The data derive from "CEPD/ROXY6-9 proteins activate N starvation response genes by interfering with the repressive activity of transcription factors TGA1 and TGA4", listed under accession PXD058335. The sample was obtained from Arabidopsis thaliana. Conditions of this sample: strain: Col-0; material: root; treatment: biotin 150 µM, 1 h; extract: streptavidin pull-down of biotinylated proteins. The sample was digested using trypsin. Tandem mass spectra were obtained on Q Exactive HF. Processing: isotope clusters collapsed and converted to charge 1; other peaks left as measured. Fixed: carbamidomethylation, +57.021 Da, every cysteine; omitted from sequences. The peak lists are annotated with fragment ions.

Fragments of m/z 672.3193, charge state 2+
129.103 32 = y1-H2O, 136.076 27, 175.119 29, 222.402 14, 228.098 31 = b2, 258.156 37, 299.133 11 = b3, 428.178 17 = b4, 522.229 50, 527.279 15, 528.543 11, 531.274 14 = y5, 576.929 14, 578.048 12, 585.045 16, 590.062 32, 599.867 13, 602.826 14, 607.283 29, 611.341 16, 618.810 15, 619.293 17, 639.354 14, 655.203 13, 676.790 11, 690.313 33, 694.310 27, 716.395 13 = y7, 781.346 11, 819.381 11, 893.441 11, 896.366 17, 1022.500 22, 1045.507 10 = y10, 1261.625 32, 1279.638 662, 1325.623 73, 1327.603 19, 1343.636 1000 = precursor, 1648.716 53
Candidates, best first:
* [+27.9949]-AQAEAEGKPAESK: 40%
* RTPPTPQDEM[+15.9949]R: 10%
More than one peptide fits the precursor and some of the fragments.
Neutral mass: 1342.624 Da